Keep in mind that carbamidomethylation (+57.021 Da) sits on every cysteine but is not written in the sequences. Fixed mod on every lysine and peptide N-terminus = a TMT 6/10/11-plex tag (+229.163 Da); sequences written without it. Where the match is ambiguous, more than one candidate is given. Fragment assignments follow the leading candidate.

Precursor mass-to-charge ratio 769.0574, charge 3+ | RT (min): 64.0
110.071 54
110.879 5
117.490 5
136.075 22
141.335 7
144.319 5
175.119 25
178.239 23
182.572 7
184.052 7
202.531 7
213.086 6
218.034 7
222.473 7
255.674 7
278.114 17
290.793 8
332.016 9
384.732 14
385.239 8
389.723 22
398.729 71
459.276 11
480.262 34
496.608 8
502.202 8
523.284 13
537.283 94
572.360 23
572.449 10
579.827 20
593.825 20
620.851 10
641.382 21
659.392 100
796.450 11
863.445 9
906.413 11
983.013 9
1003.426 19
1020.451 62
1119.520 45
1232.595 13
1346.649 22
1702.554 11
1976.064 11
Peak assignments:
  175.119 y1 +R
  906.413 y8
  1020.451 y9 +N
  1119.520 y10 +V
  1232.595 y11 +I
  1346.649 y12 +N
  459.276 b3 +GAT
  572.360 b4 +L
  659.392 b5 +S
  796.450 b6 +H
  398.729 b6^2
  480.262 b7^2 +Y
  537.283 b8^2 +N
  593.825 b9^2 +I
  1003.426 y9-17
  641.382 b5-18
  389.723 b6-18^2
  278.114 int. YN
  502.202 int. SHYN
  110.071 immonium H
  136.075 immonium Y
Suggested sequence: GATLSHYNIVNNSNMIGDR
Est. probability: 99%
Could also be: none in contention
PTMs: only the fixed ones; Backbone bonds with an ion: 10 of 18; Source protein: Medium-chain acyl-CoA ligase ACSF2, mitochondrial (ACSF2, A0ABI8ADC0); Location: 244-262; Observed mass: 2304.150 Da; Residues the ladder does not order: G1-T3, N12-D18

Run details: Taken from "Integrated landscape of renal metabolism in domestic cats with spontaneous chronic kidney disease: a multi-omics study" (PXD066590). The sample analysed here came from Felis catus. The sample: material: kidney medulla. The proteins underwent trypsin digestion. Note that the instrument was Orbitrap Fusion Lumos.